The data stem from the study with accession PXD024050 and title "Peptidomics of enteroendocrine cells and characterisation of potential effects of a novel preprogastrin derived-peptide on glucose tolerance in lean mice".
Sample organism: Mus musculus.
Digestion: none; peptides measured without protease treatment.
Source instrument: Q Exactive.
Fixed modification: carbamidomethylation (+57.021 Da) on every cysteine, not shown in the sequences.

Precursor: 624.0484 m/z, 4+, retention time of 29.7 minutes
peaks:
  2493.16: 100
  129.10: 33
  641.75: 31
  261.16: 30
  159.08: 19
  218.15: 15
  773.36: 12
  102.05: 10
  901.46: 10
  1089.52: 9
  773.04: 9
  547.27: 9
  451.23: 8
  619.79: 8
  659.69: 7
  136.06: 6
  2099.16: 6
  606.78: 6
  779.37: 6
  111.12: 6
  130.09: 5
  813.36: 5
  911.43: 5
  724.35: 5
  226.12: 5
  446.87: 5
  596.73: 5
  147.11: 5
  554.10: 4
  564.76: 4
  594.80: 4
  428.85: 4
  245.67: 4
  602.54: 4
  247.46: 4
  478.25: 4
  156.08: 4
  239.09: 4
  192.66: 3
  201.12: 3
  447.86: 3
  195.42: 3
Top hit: SAEEQKEMEDKVTSPEKAEEAK [fairly confident, 90%]
Molecular formula: C102H169N27O43S | Calculated mass: 2492.1588 Da | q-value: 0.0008 | Source protein: cAMP-regulated phosphoprotein 19 (Arpp19, P56212) | Position in protein: 10-31 | Taxon: Mus musculus | Neutral mass: 2492.164 Da | Residues the ladder does not order: S1-A2, E3-K11, V12-S14, P15-K17, A18-E20
Labelled peaks: [(147.11, "y1"), (218.15, "y2"), (547.27, "y5"), (901.46, "y8"), (451.23, "y8²⁺"), (594.80, "y11²⁺"), (159.08, "b2"), (129.10, "y1-H2O"), (130.09, "y1-NH3"), (201.12, "y2-NH3"), (619.79, "p-NH3⁴⁺"), (2493.16, "p"), (102.05, "immonium E")]